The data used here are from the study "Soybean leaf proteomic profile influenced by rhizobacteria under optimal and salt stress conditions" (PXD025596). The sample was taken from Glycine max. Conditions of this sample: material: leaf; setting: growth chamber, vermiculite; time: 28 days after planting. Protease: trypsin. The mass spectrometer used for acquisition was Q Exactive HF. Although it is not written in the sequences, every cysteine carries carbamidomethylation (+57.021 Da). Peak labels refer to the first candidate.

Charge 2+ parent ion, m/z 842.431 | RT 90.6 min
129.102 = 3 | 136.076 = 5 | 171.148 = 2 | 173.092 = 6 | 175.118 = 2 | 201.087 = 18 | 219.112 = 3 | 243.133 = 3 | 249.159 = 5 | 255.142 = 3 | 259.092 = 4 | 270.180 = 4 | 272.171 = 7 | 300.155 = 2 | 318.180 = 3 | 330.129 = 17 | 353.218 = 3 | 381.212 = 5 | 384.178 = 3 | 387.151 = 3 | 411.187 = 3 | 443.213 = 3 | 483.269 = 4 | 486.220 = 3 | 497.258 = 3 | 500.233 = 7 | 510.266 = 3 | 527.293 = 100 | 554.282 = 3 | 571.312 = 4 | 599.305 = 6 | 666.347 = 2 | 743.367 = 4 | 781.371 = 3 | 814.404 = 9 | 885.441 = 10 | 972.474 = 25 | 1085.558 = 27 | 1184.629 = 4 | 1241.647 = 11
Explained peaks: y(1) +R (175.12), y(2) +P (272.17), y(5) +PGT (527.29), y(7) +TD (743.37), y(8) +A (814.40), y(9) +A (885.44), y(10) +S (972.47), y(11) +L (1085.56), y(12) +V (1184.63), y(13) +G (1241.65), b(2) +AE (201.09), b(3) +E (330.13), b(4) +L (443.21), b(5) +G (500.23), b(6) +V (599.31), y(2)-NH3 (255.14), y(5)-NH3 (510.27), a(2) (173.09), a(6) (571.31), internal EL (243.13), internal EE (259.09), internal LGV (270.18), internal ELG (300.16)
Shortlist:
  AEELGVLSAATDPGTPR | 99%
Mods: none | Elemental formula: C71H118N20O27 | Calculated monoisotopic mass: 1682.8475 Da | Bond coverage: 12 of 16 | Protein match: Uncharacterized protein (LOC100500269, C6T175) | Order not fixed by the main ion series: A1-E2, T11-D12, P13-T15